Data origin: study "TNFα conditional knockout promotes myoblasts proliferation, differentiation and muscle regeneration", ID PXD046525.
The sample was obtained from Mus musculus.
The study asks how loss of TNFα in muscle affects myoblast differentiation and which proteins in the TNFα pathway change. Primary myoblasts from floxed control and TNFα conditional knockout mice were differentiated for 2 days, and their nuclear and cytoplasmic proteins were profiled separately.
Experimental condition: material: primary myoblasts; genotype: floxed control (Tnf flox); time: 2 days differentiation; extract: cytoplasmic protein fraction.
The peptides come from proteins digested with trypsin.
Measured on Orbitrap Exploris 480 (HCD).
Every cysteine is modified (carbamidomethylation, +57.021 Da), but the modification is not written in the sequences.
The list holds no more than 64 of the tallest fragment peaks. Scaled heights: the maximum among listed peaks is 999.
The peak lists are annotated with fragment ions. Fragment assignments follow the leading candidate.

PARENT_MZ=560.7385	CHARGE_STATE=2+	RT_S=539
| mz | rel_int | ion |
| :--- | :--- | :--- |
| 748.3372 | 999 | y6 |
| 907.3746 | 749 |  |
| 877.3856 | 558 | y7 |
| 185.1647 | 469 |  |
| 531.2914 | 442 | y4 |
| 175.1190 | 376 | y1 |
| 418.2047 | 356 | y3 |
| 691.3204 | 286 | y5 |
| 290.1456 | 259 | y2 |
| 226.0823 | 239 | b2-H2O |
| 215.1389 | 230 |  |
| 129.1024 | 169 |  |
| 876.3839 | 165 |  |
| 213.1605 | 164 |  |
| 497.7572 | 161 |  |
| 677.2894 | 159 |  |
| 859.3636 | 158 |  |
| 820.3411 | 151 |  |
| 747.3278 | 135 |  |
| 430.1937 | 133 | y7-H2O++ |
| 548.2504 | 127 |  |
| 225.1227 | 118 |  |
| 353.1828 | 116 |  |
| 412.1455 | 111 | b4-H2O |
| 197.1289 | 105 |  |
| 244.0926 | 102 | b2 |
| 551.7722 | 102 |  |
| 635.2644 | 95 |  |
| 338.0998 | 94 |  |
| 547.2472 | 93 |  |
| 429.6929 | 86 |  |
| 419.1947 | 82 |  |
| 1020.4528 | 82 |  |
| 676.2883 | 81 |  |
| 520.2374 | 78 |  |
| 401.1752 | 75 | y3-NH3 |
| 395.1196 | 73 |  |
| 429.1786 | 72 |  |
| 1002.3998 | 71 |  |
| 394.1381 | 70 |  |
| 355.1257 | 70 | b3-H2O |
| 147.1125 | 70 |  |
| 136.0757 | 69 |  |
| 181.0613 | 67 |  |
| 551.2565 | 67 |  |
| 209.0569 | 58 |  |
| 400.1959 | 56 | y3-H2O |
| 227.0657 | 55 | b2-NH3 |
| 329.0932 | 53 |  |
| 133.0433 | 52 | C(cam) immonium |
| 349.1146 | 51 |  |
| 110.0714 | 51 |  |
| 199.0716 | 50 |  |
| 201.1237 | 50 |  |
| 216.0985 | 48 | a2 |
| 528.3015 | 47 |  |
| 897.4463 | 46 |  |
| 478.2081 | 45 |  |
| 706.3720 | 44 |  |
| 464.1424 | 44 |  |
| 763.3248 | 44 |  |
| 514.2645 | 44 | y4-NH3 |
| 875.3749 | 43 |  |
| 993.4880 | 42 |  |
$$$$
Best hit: ENEGCLQDR
Certainty: 99%
Modifications: only the fixed ones
Chemical formula: C42H69N15O19S
Calculated mass: 1119.4615 Da
Intensity explained: 45%
Cleavages seen: 7 of 8
Source protein: Ankyrin repeat and LEM domain-containing protein 2 (Ankle2, Q6P1H6)
Order not shown by the fragments: E1-N2
Probably co-isolated: VLSGQDTEDR (2+), giving b2 (213.16), y4 (520.24), y5 (635.26), y6 (763.32), y7 (820.34), y8 (907.37), y9 (1020.45)